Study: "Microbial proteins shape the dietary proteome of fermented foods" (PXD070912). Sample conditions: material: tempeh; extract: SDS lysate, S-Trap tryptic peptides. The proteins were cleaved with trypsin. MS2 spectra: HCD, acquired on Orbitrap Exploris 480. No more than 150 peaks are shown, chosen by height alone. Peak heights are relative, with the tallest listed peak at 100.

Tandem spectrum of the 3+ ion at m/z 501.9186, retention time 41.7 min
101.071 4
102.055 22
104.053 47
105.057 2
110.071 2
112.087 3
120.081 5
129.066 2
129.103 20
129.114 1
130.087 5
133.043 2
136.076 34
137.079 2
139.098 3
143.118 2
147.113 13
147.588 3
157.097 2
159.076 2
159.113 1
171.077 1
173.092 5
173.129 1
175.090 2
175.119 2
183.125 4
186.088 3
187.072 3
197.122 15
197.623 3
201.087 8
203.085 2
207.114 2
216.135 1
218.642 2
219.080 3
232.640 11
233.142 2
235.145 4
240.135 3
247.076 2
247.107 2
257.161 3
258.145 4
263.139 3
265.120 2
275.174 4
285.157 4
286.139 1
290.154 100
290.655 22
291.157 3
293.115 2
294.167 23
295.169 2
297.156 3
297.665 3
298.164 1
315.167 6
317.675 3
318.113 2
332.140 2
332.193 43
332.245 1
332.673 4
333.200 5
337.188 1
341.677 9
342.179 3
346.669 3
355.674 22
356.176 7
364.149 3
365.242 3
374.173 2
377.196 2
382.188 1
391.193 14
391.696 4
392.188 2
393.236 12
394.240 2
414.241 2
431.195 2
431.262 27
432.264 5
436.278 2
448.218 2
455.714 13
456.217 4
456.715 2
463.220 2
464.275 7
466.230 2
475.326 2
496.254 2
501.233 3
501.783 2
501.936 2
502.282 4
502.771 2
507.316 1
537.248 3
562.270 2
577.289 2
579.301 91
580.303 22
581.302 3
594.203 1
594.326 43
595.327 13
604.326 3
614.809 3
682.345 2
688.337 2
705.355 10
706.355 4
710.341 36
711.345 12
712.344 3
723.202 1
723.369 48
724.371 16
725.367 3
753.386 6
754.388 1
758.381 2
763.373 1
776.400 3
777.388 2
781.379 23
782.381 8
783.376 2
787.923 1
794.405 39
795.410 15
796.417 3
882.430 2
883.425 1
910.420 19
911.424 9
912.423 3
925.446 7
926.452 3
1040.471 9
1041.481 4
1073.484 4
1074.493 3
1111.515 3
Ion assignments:
m/z 147.113: y1 +K
m/z 275.174: y2 +Q
m/z 332.193: y3 +G
m/z 431.262: y4 +V
m/z 216.135: y4^2
m/z 594.326: y5 +Y
m/z 297.665: y5^2
m/z 723.369: y6 +E
m/z 794.405: y7 +A
m/z 925.446: y8 +M
m/z 1040.471: y9 +D
m/z 1111.515: y10 +A
m/z 294.167: b2 +RH
m/z 147.588: b2^2
m/z 393.236: b3 +V
m/z 197.122: b3^2
m/z 464.275: b4 +A
m/z 232.640: b4^2
m/z 579.301: b5 +D
m/z 290.154: b5^2
m/z 710.341: b6 +M
m/z 355.674: b6^2
m/z 781.379: b7 +A
m/z 391.193: b7^2
m/z 910.420: b8 +E
m/z 455.714: b8^2
m/z 1073.484: b9 +Y
m/z 537.248: b9^2
m/z 129.103: y1-18
m/z 130.087: y1-17
m/z 257.161: y2-18
m/z 258.145: y2-17
m/z 315.167: y3-17
m/z 705.355: y6-18
m/z 776.400: y7-18
m/z 562.270: b5-17
m/z 346.669: b6-18^2
m/z 763.373: b7-18
m/z 382.188: b7-18^2
m/z 129.114: a1
m/z 365.242: a3
m/z 436.278: a4
m/z 682.345: a6
m/z 753.386: a7
m/z 882.430: a8
m/z 157.097: int VG
m/z 159.076: int AD-28
m/z 173.092: int AE-28
m/z 175.090: int MA-28
m/z 186.088: int GQ
m/z 187.072: int AD
m/z 201.087: int AE
m/z 203.085: int MA
m/z 219.080: int DM-28
m/z 235.145: int YV-28
m/z 247.076: int DM
m/z 263.139: int YV
m/z 265.120: int EY-28
m/z 285.157: int VGQ
m/z 286.139: int VAD
m/z 293.115: int EY
m/z 318.113: int ADM
m/z 364.149: int AEY
m/z 448.218: int YVGQ
m/z 463.220: int AEYV
m/z 101.071: immonium Q
m/z 102.055: immonium E
m/z 104.053: immonium M
m/z 110.071: immonium H
m/z 112.087: immonium R-17
m/z 136.076: immonium Y
m/z 105.057: immonium M 13C
m/z 137.079: immonium Y 13C
m/z 197.623: b3^2 13C
m/z 233.142: b4^2 13C
m/z 290.655: b5^2 13C
m/z 291.157: b5^2 13C2
m/z 295.169: b2 13C
m/z 298.164: y5^2 13C
m/z 333.200: y3 13C
m/z 356.176: b6^2 13C
m/z 391.696: b7^2 13C
m/z 394.240: b3 13C
m/z 432.264: y4 13C
m/z 456.217: b8^2 13C
m/z 456.715: b8^2 13C2
m/z 580.303: b5 13C
m/z 581.302: b5 13C2
m/z 595.327: y5 13C
m/z 706.355: y6-18 13C
m/z 711.345: b6 13C
m/z 712.344: b6 13C2
m/z 724.371: y6 13C
m/z 754.388: a7 13C
m/z 782.381: b7 13C
m/z 795.410: y7 13C
m/z 796.417: y7 13C2
m/z 911.424: b8 13C
m/z 912.423: b8 13C2
m/z 926.452: y8 13C
m/z 1041.481: y9 13C
m/z 1074.493: b9 13C
First choice: RHVADMAEYVGQK
P(correct): 0.99
PTMs: none | Monoisotopic mass: 1502.7300 Da | Matched intensity: 91%